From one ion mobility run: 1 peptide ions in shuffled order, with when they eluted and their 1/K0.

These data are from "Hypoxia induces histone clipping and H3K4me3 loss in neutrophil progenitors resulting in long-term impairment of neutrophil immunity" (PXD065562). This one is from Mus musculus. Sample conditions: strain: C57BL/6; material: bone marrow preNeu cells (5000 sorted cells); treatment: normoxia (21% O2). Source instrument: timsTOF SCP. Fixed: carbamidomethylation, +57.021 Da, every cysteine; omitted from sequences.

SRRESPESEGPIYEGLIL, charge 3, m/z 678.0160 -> 1/K0 0.859, RT 25.1 min